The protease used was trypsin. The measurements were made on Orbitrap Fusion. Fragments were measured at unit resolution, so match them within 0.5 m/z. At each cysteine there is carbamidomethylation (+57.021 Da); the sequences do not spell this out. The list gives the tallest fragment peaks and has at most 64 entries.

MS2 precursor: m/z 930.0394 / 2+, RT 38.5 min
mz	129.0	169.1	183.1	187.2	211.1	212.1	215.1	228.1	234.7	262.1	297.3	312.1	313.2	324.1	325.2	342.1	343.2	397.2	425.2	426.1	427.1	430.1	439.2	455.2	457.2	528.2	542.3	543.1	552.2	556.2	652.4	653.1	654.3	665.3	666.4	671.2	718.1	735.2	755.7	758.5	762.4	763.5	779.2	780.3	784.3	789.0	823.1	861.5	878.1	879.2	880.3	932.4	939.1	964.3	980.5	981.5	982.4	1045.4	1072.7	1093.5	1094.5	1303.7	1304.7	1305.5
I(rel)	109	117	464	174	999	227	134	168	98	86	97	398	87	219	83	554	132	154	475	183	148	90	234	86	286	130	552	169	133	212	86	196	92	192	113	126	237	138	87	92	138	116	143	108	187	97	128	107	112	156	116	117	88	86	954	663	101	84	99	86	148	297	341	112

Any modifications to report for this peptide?
No reportable modification.

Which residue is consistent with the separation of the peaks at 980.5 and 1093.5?
Peak-to-peak difference 113.0; matches leucine or isoleucine (L/I), residue mass 113.1.

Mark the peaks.
129.0 = y1-H2O | 215.1 = b2 | 228.1 = y2-H2O | 312.1 = b3 | 397.2 = a4 | 425.2 = b4 | 426.1 = b4 iso1 | 528.2 = a5 | 542.3 = y5 | 543.1 = y5 iso1 | 556.2 = b5 | 652.4 = y12++ | 653.1 = b6 | 671.2 = y6 | 718.1 = y13++ | 784.3 = y7 | 823.1 = y15++ | 861.5 = b8-H2O | 980.5 = y9 | 981.5 = y9 iso1 | 1093.5 = y10 | 1303.7 = y12

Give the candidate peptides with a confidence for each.
DVPIMPLLPVIEPAQVK [secure]

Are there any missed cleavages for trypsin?
None were missed.

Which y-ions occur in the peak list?
y5, y6, y7, y9, y10, y12, y13 and y15.

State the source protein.
BcDNA.GH08312 (Sap-r, Q9Y125, Drosophila melanogaster), residues 369 to 385.